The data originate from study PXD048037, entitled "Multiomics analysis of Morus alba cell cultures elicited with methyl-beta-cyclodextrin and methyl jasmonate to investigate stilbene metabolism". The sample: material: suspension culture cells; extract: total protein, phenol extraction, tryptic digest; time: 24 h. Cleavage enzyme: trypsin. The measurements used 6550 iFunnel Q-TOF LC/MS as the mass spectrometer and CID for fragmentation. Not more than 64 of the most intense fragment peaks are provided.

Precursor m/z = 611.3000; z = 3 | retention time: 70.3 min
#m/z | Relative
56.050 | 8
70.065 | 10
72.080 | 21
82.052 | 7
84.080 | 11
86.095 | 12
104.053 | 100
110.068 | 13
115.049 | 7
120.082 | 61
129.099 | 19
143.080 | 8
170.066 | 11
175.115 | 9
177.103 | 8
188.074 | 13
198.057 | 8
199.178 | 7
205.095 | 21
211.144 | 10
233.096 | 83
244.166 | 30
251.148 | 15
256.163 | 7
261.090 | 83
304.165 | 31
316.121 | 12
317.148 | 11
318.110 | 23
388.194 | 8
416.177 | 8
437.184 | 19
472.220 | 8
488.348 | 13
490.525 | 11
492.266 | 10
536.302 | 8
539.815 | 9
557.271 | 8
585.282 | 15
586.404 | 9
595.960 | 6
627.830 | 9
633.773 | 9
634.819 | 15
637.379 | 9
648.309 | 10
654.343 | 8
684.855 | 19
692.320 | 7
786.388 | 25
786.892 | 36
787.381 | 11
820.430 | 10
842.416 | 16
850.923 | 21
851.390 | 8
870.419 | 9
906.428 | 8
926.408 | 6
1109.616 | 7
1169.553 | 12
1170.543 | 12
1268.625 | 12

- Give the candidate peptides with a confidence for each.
  MEGFVVGEYYHLYPK - secure

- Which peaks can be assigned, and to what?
  244.166 -> y2; 820.430 -> y6; 1169.553 -> y9; 585.282 -> y9++; 1268.625 -> y10; 634.819 -> y10++; 786.388 -> y13++; 850.923 -> y14++; 261.090 -> b2; 318.110 -> b3; 842.416 -> y14-NH3++; 233.096 -> a2; 177.103 -> internal GF-CO; 205.095 -> internal GF; 251.148 -> internal HL; 256.163 -> internal VVG; 304.165 -> internal GFV; 70.065 -> Imm-P; 72.080 -> Imm-V; 84.080 -> Imm-K-NH3; 86.095 -> Imm-L/I; 104.053 -> Imm-M; 120.082 -> Imm-F; 786.892 -> y13++ 13C

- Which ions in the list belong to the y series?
  y2, y6, y9, y10, y13 and y14.

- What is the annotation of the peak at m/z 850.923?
  The peak at m/z 850.923 belongs to y14++, i.e. the last 14 residues (EGFVVGEYYHLYPK), charge 2+.

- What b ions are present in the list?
  b2 and b3.

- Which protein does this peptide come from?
  NADP-dependent alkenal double bond reductase P2 (L484_020362, W9S476, Morus notabilis), residues 280 to 294.